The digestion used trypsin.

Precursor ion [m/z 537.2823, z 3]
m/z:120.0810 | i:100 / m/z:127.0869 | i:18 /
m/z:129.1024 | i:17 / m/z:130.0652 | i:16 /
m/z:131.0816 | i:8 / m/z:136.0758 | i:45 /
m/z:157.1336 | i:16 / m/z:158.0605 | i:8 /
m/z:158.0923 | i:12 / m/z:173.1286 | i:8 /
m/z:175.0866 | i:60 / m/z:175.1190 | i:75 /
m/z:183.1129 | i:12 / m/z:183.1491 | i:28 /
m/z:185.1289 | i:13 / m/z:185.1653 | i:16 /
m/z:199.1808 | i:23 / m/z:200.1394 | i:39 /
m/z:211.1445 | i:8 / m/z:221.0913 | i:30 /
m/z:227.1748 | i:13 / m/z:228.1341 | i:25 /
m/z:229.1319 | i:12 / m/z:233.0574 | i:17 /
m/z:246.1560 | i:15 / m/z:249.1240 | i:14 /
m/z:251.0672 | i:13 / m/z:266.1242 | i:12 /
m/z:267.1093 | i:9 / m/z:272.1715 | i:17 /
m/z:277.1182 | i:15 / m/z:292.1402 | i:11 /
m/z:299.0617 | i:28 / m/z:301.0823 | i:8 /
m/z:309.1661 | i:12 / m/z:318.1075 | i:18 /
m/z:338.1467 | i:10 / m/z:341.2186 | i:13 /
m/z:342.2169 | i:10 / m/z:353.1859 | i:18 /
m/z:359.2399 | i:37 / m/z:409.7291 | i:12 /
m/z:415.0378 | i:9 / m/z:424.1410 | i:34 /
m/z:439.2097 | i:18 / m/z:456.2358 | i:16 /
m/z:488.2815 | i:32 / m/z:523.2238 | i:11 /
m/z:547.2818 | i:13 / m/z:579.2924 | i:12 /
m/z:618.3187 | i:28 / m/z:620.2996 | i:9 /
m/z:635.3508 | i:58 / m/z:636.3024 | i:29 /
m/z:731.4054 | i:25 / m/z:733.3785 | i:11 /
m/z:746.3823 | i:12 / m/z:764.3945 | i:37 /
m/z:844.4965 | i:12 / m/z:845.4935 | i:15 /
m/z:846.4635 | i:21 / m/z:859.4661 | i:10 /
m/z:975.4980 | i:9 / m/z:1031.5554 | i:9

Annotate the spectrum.
* 175.1190 = y1
* 246.1560 = y2
* 359.2399 = y3
* 488.2815 = y4
* 635.3508 = y5
* 764.3945 = y6
* 1031.5554 = y9
* 185.1289 = b2
* 579.2924 = b5
* 636.3024 = b6
* 975.4980 = b9
* 158.0923 = y1-NH3
* 229.1319 = y2-NH3
* 342.2169 = y3-NH3
* 618.3187 = y5-NH3
* 746.3823 = y6-H2O
* 859.4661 = y7-H2O
* 157.1336 = a2
* 183.1491 = internal PI-CO
* 211.1445 = internal PI
* 249.1240 = internal EF-CO
* 266.1242 = internal HQ
* 267.1093 = internal EH
* 277.1182 = internal EF
* 338.1467 = internal AEH
* 120.0810 = imm. F

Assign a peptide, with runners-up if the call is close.
#1 IAEHQGPIEFELAR	very strong, 99%